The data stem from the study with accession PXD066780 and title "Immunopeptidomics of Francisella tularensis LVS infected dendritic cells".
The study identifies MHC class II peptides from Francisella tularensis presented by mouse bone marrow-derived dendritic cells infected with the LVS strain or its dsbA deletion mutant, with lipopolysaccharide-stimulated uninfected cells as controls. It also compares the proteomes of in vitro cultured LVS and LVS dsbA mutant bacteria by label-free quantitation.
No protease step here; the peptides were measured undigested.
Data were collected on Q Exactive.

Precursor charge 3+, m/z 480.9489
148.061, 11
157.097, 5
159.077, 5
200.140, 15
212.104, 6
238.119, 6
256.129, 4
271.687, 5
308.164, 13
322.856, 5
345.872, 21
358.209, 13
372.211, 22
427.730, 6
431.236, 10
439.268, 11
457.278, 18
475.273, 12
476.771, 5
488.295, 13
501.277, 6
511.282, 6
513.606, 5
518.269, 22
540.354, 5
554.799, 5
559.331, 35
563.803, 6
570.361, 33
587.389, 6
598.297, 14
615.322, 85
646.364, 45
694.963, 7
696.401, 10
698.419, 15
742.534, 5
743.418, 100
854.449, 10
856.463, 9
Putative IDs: {"GTAKVLQPSAARNK": 0.99}
Formula: C61H109N21O19
Theoretical neutral mass: 1439.8209 Da
Precursor error: +2.8 ppm
Explained intensity: 58%
Cleavages seen: 8 of 13
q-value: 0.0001
Source protein: Major vault protein (Mvp, Q9EQK5)
Position in protein: 441-454
Stretches of unproven order: G1-T2, A3-K4, A11-K14
Marked peaks: y4 at 488.295, y5 at 559.331, y6 at 646.364, y7 at 743.418, y7++ at 372.211, b2 at 159.077, b4 at 358.209, b5 at 457.278, b6 at 570.361, b7 at 698.419, y8-NH3 at 854.449, y8-NH3++ at 427.730, b3-H2O at 212.104, b5-H2O at 439.268, p-NH3+++ at 475.273, internal AK at 200.140, internal PSA-H2O at 238.119, internal PSA at 256.129